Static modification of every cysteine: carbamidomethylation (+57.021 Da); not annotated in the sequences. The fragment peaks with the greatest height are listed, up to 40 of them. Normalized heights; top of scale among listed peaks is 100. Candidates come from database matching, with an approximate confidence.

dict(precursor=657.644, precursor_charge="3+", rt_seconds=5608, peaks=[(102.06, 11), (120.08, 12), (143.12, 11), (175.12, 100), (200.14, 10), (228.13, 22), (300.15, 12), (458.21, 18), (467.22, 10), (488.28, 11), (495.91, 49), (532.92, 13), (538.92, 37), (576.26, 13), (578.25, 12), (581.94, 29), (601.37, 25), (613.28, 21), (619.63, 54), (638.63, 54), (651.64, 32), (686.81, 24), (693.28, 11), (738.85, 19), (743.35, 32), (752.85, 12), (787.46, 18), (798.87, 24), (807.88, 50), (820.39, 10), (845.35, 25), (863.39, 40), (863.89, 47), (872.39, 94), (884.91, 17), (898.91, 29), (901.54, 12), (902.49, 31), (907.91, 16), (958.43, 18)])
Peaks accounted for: none
Best match: none found
Observed mass: 1969.910 Da

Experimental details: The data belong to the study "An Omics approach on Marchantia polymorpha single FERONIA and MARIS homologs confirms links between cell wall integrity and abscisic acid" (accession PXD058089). Source species: Marchantia polymorpha. Sample conditions: run type: fraction series; material: thallus with rhizoids; pooled conditions: Tak-1, Tak-2, Mpfer-1, Mpmri-1; extract: strong cation exchange fractionation; fraction: SCX fraction 7. The protease here was trypsin. Setup: Q Exactive Plus, HCD.